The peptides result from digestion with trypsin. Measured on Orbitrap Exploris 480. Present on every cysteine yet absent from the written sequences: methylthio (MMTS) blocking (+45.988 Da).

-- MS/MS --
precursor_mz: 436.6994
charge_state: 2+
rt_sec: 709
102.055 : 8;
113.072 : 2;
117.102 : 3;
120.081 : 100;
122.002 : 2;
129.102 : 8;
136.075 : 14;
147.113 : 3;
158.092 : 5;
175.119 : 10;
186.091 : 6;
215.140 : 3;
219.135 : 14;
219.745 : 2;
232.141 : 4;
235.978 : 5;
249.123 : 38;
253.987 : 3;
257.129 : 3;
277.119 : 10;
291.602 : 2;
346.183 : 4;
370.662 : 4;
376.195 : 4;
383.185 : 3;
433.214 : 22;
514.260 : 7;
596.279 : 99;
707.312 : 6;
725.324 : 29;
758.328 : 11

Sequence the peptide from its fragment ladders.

The precursor, m/z 436.6994 with charge state 2+, has neutral mass 871.384 Da.

y series, C-terminal residue first, counted from water plus a proton (19.018):
y1 175.119: +156.101 = R
y2 232.141: +57.022 = G
y3 346.183: +114.042 = N
y4 433.214: +87.031 = S
y5 596.279: +163.065 = Y
y6 725.324: +129.045 = E
Between the last y ion and the whole peptide (MH+): 147.07 = F

The peptide in the match is FEYSNGR, at 871.382 Da by calculation.

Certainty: 99%
Peak labels: 102.055 is immonium E, 120.081 is immonium F, 136.075 is immonium Y, 158.092 is y1-NH3, 175.119 is y1, 232.141 is y2, 249.123 is a2, 277.119 is b2, 346.183 is y3, 433.214 is y4, 596.279 is y5, 707.312 is y6-H2O, 725.324 is y6